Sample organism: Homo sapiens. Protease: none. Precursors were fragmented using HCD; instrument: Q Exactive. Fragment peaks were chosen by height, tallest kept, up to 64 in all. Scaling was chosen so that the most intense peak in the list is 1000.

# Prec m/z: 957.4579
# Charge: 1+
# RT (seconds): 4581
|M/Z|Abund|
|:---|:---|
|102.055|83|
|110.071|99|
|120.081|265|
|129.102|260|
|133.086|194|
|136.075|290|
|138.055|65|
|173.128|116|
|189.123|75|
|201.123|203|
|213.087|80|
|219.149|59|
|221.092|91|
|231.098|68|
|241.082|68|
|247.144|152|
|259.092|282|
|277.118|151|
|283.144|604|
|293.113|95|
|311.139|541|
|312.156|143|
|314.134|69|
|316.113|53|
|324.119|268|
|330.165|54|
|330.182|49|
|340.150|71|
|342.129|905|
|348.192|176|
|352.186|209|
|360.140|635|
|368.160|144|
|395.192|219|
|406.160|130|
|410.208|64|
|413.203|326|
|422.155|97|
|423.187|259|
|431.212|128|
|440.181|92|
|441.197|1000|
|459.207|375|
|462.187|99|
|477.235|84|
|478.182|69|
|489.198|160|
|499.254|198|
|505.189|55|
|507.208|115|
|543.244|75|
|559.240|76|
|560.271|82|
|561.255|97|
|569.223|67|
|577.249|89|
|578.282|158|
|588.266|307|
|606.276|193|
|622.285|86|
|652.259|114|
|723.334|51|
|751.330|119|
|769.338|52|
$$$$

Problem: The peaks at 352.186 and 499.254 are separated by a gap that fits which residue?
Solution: Taking the difference yields 147.068, in agreement with phenylalanine (F), residue mass 147.068.

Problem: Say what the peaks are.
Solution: 102.055 a1+ | 120.081 immonium F | 136.075 immonium Y | 189.123 y2+ | 231.098 a2+ | 259.092 b2+ | 312.156 int ETV-H2O | 330.165 int ETV | 330.182 int TVF-H2O | 348.192 int TVF | 352.186 y3+ | 360.140 b3+ | 368.160 int FYG | 410.208 int VFY | 431.212 a4+ | 441.197 b4-H2O+ | 459.207 b4+ | 477.235 int ETVF | 499.254 y4+ | 578.282 a5+ | 588.266 b5-H2O+ | 606.276 b5+ | 751.330 b6-H2O+ | 769.338 b6+

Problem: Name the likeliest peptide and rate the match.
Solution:
- EETVFYGL, probability 0.99